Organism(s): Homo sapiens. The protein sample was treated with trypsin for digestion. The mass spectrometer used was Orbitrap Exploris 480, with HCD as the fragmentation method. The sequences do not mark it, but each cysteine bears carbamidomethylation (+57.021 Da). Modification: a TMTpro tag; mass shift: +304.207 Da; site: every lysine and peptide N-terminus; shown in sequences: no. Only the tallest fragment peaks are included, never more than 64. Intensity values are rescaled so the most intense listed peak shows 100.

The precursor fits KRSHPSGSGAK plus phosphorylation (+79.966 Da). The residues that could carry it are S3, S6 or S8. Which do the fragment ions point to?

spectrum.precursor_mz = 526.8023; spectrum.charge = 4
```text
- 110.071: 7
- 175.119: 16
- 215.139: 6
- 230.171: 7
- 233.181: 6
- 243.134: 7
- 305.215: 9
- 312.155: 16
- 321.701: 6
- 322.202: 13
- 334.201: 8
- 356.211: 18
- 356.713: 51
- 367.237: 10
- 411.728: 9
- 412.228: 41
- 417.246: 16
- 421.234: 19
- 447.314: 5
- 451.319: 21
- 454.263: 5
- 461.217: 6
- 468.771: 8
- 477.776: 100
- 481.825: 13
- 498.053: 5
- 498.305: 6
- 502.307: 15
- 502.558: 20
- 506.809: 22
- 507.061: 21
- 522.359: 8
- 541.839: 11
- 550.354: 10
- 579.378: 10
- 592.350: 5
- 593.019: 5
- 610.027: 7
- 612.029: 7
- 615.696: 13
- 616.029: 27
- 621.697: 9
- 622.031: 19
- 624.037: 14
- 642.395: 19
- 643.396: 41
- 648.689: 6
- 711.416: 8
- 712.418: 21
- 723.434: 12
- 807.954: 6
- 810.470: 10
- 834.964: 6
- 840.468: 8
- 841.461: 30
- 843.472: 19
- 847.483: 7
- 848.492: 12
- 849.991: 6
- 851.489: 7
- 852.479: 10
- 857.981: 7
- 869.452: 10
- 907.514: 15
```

The peptide is KRS(+79.97)HPSGSGAK, with the modification on S3. The ion evidence from y7^2 at 454.263, y6 at 810.470 and y7 at 907.514 matches a modified S3 and not a modification on S6. Take y5 at 723.434, y6 at 810.470 and y7 at 907.514: this evidence fits S3 and not S8.

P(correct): 0.99
Labelled peaks:
m/z 451.32: y1
m/z 502.56: prec-H3PO4^4 isotope
m/z 642.40: b6-H3PO4^2
m/z 502.31: prec-H3PO4^4
m/z 907.51: y7
m/z 481.83: b3-H3PO4^2
m/z 723.43: y5
m/z 579.38: y3
m/z 810.47: y6
m/z 550.35: b4-H3PO4^2
m/z 305.22: intact tag
m/z 522.36: y2
m/z 110.07: imm. H
m/z 454.26: y7^2
m/z 447.31: b2^2